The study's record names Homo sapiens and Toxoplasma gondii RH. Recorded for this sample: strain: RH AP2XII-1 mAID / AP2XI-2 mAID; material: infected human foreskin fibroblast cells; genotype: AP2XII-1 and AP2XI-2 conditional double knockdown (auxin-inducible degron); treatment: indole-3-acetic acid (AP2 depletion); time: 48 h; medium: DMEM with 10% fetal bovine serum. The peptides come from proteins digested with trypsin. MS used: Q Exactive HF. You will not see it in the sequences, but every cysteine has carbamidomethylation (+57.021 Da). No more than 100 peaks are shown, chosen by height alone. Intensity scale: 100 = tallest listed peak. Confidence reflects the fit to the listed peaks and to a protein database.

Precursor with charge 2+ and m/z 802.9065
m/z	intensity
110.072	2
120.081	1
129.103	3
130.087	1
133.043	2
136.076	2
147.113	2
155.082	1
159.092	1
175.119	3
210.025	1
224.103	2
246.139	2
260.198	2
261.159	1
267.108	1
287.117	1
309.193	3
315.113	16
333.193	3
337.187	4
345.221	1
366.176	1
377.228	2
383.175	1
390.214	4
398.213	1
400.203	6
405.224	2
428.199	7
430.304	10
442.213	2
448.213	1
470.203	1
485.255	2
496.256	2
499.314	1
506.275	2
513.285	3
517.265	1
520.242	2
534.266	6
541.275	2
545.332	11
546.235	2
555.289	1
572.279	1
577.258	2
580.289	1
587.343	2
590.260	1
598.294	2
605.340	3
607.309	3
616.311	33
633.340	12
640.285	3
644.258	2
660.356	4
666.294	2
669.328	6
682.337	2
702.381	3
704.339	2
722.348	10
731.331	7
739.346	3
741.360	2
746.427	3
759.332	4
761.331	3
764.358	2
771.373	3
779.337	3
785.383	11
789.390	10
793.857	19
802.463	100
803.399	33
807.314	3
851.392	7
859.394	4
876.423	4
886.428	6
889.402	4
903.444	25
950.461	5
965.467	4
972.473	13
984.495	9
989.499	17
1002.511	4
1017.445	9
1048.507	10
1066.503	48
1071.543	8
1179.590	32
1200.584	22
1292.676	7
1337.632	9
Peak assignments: immonium H 110.072, y1-H2O 129.103, y1-NH3 130.087, y1 147.113, b2 155.082, immonium W 159.092, y2 333.193, HEV internal 366.176, a4 377.228, y3 390.214, b4 405.224, PEGW internal 470.203, a5 506.275, b5 534.266, y5-H2O 598.294, a6 605.340, y5 616.311, b6 633.340, y11²⁺ 669.328, y6 731.331, b7 746.427, y7 859.394, y8 972.473, b9 989.499, y9 1071.543, y10 1200.584, y11 1337.632
Possible identities:
1. GPLHEVLQDPEGWK, 0.99
Molecular formula: C73H109N19O22
Bonds covered: 11 of 13
Residues the ladder does not order: G1-P2, P10-E11